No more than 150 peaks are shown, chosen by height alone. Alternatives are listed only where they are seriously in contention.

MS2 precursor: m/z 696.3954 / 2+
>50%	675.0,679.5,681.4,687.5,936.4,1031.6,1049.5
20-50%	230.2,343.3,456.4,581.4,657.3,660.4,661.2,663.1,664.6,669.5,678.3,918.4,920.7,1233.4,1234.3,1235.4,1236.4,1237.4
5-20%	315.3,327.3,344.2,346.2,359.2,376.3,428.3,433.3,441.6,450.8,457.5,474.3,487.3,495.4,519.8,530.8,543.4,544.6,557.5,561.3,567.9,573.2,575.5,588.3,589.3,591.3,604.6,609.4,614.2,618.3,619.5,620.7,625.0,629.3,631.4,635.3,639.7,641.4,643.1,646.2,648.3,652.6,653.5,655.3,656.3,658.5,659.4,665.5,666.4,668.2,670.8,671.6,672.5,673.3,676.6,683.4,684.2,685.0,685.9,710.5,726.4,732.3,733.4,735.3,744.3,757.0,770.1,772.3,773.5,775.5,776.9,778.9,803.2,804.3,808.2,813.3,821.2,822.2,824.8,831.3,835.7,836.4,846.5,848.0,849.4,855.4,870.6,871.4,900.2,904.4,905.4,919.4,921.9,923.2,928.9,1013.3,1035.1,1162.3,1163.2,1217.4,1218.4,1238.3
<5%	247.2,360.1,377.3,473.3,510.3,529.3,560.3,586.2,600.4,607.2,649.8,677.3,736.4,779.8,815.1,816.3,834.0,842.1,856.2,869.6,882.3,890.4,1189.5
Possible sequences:
1. (tmt)-LLSNSSSLWR (99%)
Monoisotopic mass: 1390.7772 Da
Precursor error: -0.7 ppm
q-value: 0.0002
From protein: Threonine--tRNA ligase, mitochondrial (TARS2, Q9BW92)
Residues: 256-265
Species: Homo sapiens
Measured neutral mass: 1390.776 Da
Peak assignments: [(474.3, "y3"), (561.3, "y4"), (648.3, "y5"), (735.3, "y6"), (849.4, "y7"), (936.4, "y8"), (1049.5, "y9"), (343.3, "b1"), (456.4, "b2"), (543.4, "b3"), (657.3, "b4"), (744.3, "b5"), (1031.6, "b8"), (726.4, "b5-H2O"), (315.3, "a1"), (428.3, "a2"), (629.3, "a4"), (831.3, "b6 or y7-H2O"), (918.4, "b7 or y8-H2O"), (687.5, "prec-H2O²⁺"), (457.5, "b2 iso1"), (544.6, "b3 iso1"), (736.4, "y6 iso1")]

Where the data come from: Sample species: Homo sapiens. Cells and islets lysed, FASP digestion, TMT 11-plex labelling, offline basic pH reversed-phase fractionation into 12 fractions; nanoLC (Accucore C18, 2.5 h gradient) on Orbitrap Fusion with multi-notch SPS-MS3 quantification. Experimental condition: run type: fraction series; material: hiPSC-derived pancreatic endocrine cells and adult pancreatic islets (mixed in TMT pool); extract: basic pH reversed-phase peptide fraction. Digestion enzyme: trypsin. Mass spectrometer: Orbitrap Fusion. Fragmentation method: CID. Fragments were measured at unit resolution, so match them within 0.5 m/z.